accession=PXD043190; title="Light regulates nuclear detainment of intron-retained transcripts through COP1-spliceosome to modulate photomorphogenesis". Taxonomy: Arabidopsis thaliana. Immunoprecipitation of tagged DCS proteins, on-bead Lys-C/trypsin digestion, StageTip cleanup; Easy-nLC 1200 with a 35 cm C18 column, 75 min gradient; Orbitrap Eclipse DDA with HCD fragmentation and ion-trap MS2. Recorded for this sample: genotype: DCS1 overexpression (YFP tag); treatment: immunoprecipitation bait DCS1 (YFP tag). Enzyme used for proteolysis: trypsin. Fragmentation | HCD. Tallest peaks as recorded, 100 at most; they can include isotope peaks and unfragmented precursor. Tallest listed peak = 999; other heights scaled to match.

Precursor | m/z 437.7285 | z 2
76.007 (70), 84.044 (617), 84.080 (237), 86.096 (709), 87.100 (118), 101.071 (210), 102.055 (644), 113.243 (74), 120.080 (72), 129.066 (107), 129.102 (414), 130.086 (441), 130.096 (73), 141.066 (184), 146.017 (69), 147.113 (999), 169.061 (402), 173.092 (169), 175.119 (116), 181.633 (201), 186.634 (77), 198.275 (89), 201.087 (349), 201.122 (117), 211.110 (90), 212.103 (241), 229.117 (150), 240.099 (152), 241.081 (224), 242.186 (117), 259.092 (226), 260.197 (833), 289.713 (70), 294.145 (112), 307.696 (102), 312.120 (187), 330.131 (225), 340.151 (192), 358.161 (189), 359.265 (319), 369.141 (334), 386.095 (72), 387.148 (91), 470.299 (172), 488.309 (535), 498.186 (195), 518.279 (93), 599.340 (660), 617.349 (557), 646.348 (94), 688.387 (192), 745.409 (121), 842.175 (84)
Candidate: EGAEEVLK
ID confidence: high, 99%
Monoisotopic mass: 873.4444 Da; Error: -2.2 ppm; Residues whose order the peaks leave open: none
Annotated peaks:
84.044: immonium E-H2O
84.080: immonium K-NH3
86.096: immonium L/I
87.100: immonium L/I isotope
101.071: int(GA-CO)
102.055: a1
129.066: int(GA)
129.102: y1-H2O
130.086: y1-NH3
147.113: y1
169.061: b2-H2O
173.092: int(AE-CO)
201.087: int(AE)
201.122: int(EV-CO)
229.117: int(EV)
240.099: b3-H2O
241.081: int(EE-H2O)
242.186: y2-H2O
259.092: int(EE)
260.197: y2
312.120: int(AEE-H2O)
330.131: int(AEE)
340.151: int(EEV-H2O)
358.161: int(EEV)
359.265: y3
369.141: b4-H2O
387.148: b4
470.299: y4-H2O
488.309: y4
498.186: b5-H2O
599.340: y5-H2O
617.349: y5
688.387: y6
745.409: y7